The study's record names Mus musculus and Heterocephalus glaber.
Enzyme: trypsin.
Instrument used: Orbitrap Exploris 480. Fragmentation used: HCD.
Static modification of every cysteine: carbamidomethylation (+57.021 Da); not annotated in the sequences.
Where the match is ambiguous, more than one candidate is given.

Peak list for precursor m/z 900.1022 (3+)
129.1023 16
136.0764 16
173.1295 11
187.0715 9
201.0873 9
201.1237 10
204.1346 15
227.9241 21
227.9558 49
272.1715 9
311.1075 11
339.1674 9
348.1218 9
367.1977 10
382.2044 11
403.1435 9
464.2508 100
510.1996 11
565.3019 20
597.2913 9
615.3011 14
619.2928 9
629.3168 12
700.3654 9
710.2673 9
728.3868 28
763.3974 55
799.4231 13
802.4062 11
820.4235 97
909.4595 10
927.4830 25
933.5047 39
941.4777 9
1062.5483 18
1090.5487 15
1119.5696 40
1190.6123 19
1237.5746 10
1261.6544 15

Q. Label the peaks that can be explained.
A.
204.1346 → y(2)+
367.1977 → y(3)+
464.2508 → y(4)+
565.3019 → y(5)+
763.3974 → y(7)+
382.2044 → y(7)++
820.4235 → y(8)+
933.5047 → y(9)+
1062.5483 → y(10)+
1119.5696 → y(11)+
1190.6123 → y(12)+
1261.6544 → y(13)+
201.1237 → b(2)+
615.3011 → b(6)+
728.3868 → b(7)+
799.4231 → b(8)+
927.4830 → b(9)+
1090.5487 → b(10)+
1237.5746 → b(11)+
129.1023 → y(1)-H2O+
802.4062 → y(8)-H2O+
597.2913 → b(6)-H2O+
909.4595 → b(9)-H2O+
173.1295 → a(2)+
187.0715 → int. GE
201.0873 → int. AE
311.1075 → int. YM[Oxidation]
348.1218 → int. M[Oxidation]AE
510.1996 → int. AQYM[Oxidation]
136.0764 → Imm-Y

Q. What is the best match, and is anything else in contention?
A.
1. VTN[Deamidated]GELLAQYM[Oxidation]AEAAGELGPTTPYGK, 0.90